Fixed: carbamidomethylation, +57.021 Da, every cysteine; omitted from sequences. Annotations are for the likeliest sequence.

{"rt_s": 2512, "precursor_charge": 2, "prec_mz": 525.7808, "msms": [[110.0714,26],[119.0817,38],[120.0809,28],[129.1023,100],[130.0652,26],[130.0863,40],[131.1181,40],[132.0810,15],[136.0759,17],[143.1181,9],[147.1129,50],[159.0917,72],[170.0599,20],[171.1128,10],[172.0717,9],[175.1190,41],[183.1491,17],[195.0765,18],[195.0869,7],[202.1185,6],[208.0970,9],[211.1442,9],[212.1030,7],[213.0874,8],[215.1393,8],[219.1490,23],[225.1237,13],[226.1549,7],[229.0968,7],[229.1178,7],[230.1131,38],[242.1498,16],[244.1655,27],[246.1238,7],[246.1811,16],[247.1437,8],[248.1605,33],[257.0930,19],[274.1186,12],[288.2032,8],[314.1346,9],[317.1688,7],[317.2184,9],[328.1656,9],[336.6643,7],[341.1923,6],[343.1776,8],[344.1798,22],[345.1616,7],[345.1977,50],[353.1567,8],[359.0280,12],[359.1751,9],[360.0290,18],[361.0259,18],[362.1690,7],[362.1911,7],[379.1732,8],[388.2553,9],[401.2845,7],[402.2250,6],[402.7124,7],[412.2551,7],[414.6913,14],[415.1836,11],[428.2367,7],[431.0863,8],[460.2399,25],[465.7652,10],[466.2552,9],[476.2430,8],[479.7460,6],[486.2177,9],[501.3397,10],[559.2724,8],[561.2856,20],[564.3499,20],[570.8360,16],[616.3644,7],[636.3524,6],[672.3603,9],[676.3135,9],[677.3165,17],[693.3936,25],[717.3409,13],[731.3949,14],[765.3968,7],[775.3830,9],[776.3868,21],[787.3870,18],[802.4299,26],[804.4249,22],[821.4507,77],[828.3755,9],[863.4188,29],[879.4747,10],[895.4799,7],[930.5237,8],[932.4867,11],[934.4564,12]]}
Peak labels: immonium Y 136.0759 | y1 175.1190 | a2 202.1185 | b2-H2O 212.1030 | b2-NH3 213.0874 | b2 230.1131 | y2 288.2032 | y3 401.2845 | y6-H2O++ 402.2250 | y6-NH3++ 402.7124 | y7-H2O++ 466.2552 | y4 564.3499 | y5 693.3936 | y6-NH3 804.4249 | y6 821.4507 | y7-NH3 932.4867
Candidate sequences:
* TQQEYLLR | confident
Modified residues: none | Formula: C46H75N13O15 | Monoisotopic mass: 1049.5506 Da | Precursor error: -3.3 ppm | Share of listed intensity explained: 19% | Backbone bonds with an ion: 6 of 7 | Precursor neutral mass: 1049.547 Da | Residues whose order the peaks leave open: T1-Q2
Further peaks fit a co-eluting peptide: WSVDTPDTK, 2+, precursor 524.75. Ions: y1 147.1129 | y2 248.1605 | b2 274.1186 | y4 460.2399 | y5 561.2856 | y6 676.3135 | y7 775.3830

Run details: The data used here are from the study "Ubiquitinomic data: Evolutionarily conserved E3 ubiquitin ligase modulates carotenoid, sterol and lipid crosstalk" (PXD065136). The material is from Phaffia rhodozyma. Sample details: strain: CBS 6938; material: cells; time: 12 h culture; extract: K-ε-GG ubiquitin remnant peptide enrichment. Digestion enzyme: trypsin. Instrument = Q Exactive HF-X; fragmentation = HCD.